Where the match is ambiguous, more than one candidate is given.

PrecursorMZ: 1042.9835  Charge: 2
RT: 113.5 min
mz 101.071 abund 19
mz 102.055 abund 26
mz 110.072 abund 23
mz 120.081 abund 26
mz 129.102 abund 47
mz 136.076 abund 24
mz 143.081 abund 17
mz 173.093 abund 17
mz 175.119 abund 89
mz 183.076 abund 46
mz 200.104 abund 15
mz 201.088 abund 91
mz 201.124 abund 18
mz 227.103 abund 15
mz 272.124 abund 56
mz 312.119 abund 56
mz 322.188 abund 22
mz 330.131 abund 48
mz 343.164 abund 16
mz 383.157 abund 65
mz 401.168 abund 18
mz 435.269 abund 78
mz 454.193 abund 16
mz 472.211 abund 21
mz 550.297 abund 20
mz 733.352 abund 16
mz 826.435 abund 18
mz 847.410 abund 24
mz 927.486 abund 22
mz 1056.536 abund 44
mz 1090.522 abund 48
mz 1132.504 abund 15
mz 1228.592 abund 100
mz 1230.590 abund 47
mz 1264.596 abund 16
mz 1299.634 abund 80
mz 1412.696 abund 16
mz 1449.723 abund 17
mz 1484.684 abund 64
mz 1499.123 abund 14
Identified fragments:
175.12,y1
322.19,y2
435.27,y3
550.30,y4
826.44,y6
927.49,y7
1056.54,y8
1228.59,y10
1299.63,y11
1484.68,y13
201.09,b2
330.13,b3
401.17,b4
472.21,b5
183.08,b2-18
312.12,b3-18
383.16,b4-18
454.19,b5-18
102.06,a1
173.09,a2
143.08,internal AA
200.10,internal AQ
272.12,internal AEA
343.16,internal AEAA
101.07,immonium Q
120.08,immonium F
136.08,immonium Y
Leading candidate: EAEAAQGQAGDETYLDIFR isolated at M+1
Posterior probability: 90%
Modifications: none
Calculated mass: 2082.9494 Da
Cleavages seen: 14 of 18
Protein: Arf-GAP with coiled-coil, ANK repeat and PH domain-containing protein 1 (ACAP1, Q15027)
Protein positions: 699-717
Species: Homo sapiens
Observed mass: 2083.952 Da (M+1 peak)
Residues the ladder does not order: E1-A2, G7-Q8, G10-D11, Y14-L15

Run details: The material is from Homo sapiens. The sample: material: purified centrosomes; extract: centrosome fraction; method: nanoLC-MS/MS, Q Exactive. Proteins were cut into peptides with trypsin. Peptides were fragmented with HCD.